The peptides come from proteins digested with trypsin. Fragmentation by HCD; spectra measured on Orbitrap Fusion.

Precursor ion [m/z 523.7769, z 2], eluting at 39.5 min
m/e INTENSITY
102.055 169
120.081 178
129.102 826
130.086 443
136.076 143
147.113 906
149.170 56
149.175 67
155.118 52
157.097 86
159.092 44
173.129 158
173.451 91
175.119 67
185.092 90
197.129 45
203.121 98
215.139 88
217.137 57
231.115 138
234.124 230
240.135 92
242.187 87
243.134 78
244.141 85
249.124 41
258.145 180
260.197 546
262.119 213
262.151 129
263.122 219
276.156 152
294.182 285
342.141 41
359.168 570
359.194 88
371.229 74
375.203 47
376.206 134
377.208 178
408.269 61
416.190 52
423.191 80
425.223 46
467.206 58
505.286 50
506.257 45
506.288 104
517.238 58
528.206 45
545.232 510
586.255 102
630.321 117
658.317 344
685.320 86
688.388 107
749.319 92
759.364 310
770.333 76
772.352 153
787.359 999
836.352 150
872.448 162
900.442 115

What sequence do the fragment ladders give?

Precursor (2+) at m/z 523.7769: neutral mass 1045.539 Da.

Reading the y ions from the C-terminus, with water plus a proton (19.018) as the start:
y1 147.113: +128.095 = K
y2 260.197: +113.084 = L/I
y(n) 688.388: +428.191 = a gap that this step does not resolve
From the final y ion to the full peptide (MH+): 358.16 = a gap that this step does not resolve

The b ions, taken from the N-terminus, build up from a proton (1.007):
b2 244.141: +243.134 = a gap that fits D + K, or R + S (order open)
b3 359.168: +115.027 = possibly D
b4 416.190: +57.022 = G
b5 545.232: +129.042 = E
b6 658.317: +113.085 = L/I
b7 787.359: +129.042 = E
b8 900.442: +113.083 = L/I
What is left from the last b ion to MH+ less water: 128.09 = K

These singly charged ions give only part of the sequence: (243.134 Da)(115.027 Da)GELELK. Mass does not tell L from I, so L stands for either.

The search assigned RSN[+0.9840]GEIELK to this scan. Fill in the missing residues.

The gap of 243.134 is RS, calculated 243.133.
The gap of 115.027 is N[+0.9840], calculated 115.027.
Peptide mass: 1045.540 Da (calculated).

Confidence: 99%
What each peak is:
- y1, 147.113
- y2, 260.197
- y6, 688.388
- b2, 244.141
- b3, 359.168
- b4, 416.190
- b5, 545.232
- b6, 658.317
- b7, 787.359
- b8, 900.442
- y1-H2O, 129.102
- y1-NH3, 130.086
- y2-H2O, 242.187
- y3-H2O, 371.229
- b3-NH3, 342.141
- b5-NH3, 528.206
- b7-NH3, 770.333
- a5, 517.238
- a6, 630.321
- a7, 759.364
- a8, 872.448
- int(EI-CO), 215.139
- int(EI), 243.134
- immonium E, 102.055